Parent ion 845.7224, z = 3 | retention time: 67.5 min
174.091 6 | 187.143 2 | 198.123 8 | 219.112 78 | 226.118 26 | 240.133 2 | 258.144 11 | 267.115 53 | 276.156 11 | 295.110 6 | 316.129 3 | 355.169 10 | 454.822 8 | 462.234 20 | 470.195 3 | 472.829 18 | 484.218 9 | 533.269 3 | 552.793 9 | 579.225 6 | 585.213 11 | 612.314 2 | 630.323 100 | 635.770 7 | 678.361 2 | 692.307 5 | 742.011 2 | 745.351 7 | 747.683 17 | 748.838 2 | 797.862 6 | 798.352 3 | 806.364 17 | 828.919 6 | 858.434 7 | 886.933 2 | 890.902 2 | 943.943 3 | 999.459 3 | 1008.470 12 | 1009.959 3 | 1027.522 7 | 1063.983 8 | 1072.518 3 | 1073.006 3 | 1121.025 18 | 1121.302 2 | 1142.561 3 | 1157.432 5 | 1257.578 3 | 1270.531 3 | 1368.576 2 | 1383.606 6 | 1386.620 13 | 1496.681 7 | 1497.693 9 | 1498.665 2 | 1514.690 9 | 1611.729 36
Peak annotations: 276.156 is y2 +EK | 462.234 is y3 +W | 533.269 is y4 +A | 630.323 is y5 +P | 745.351 is y6 +D | 858.434 is y7 +L | 678.361 is y11²⁺ | 828.919 is y13²⁺ +WD | 943.943 is y15²⁺ +DD | 1008.470 is y16²⁺ +E | 1121.025 is y18²⁺ +PQ | 747.683 is y18³⁺ | 295.110 is b2 +YM | 258.144 is y2-H2O | 612.314 is y5-H2O | 999.459 is y16-H2O²⁺ | 1063.983 is y17-NH3²⁺ | 267.115 is a2 | 198.123 is int PQ-CO | 226.118 is int PQ | 316.129 is int WE | 484.218 is int PAWE | 585.213 is int PQEDD
Ranking: {"YMPQEDDWDRDLLLDPAWEK": "almost certain"}
Mods: none; Theoretical neutral mass: 2534.1424 Da; Error: +1.2 ppm; Intensity explained: 53%; Measured neutral mass: 2534.145 Da

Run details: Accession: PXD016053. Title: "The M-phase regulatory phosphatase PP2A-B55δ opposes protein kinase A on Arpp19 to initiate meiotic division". Species: Xenopus laevis. Peptides were produced with trypsin as the protease. Data were collected on Q Exactive Plus.